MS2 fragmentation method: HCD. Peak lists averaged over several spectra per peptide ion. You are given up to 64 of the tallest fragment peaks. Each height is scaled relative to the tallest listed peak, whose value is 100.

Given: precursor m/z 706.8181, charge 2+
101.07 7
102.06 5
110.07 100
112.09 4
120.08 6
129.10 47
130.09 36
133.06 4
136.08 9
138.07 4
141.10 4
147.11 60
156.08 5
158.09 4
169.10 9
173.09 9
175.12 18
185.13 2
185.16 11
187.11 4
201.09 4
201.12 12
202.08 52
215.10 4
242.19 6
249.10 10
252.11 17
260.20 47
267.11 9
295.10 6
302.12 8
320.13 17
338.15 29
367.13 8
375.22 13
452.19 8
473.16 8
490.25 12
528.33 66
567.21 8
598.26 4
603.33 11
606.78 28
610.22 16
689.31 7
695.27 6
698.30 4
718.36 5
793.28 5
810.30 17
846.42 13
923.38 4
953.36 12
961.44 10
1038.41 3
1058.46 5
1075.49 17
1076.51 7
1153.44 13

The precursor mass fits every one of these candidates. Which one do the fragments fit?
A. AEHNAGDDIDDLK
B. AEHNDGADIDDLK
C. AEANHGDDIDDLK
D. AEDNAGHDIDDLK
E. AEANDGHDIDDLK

B; AEHNDGADIDDLK. The matched b and y ions number 17 for A, 19 for B, 13 for C, 13 for D and 13 for E.

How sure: 99%
Annotated peaks:
* 102.06 = Imm-E
* 110.07 = Imm-H
* 129.10 = y1-H2O
* 130.09 = y1-NH3
* 147.11 = y1
* 173.09 = a2
* 201.09 = b2
* 242.19 = y2-H2O
* 249.10 = internal EH-H2O
* 252.11 = internal HN
* 260.20 = y2
* 267.11 = internal EH
* 320.13 = b3-H2O
* 338.15 = b3
* 367.13 = internal HND
* 375.22 = y3
* 452.19 = b4
* 490.25 = y4
* 567.21 = b5
* 598.26 = y11-NH3++
* 603.33 = y5
* 606.78 = y11++
* 695.27 = b7
* 698.30 = precursor-NH3++
* 718.36 = y6
* 793.28 = b8-NH3
* 810.30 = b8
* 846.42 = y8
* 923.38 = b9
* 961.44 = y9
* 1038.41 = b10
* 1058.46 = y10-NH3
* 1075.49 = y10
* 1076.51 = y10 iso1
* 1153.44 = b11